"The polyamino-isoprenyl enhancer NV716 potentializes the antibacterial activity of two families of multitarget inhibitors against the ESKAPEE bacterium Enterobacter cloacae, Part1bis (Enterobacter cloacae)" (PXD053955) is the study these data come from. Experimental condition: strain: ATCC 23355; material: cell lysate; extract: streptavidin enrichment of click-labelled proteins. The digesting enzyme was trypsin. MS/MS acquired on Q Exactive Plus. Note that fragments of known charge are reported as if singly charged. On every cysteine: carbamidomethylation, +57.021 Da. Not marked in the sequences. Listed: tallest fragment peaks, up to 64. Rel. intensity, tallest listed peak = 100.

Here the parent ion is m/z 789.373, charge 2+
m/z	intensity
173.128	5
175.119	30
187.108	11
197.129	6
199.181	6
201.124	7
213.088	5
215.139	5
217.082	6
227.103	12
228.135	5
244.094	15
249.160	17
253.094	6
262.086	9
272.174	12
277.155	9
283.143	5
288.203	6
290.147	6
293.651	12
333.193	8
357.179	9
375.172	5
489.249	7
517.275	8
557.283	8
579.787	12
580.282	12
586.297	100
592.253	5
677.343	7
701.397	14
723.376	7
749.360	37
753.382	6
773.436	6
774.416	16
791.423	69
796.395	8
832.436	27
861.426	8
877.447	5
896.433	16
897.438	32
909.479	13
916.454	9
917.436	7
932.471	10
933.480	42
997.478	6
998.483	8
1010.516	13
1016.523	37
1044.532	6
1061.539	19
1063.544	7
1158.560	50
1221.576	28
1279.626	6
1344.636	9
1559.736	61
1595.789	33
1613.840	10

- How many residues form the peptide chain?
  Peptide length = 13 residues.

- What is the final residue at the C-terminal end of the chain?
  R, arginine.

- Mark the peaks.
    175.119 y1
  244.094 b2
  290.147 y2
  357.179 b3
  517.275 y4
  701.397 y6
  832.436 y7
  916.454 y8-NH3
  933.480 y8
  1061.539 y9
  1221.576 y10

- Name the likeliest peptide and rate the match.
  1. QDLCQTMLANLDR, 99%

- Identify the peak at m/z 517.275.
  At m/z 517.275: y4, corresponding to the last 4 residues (NLDR), charge 1+.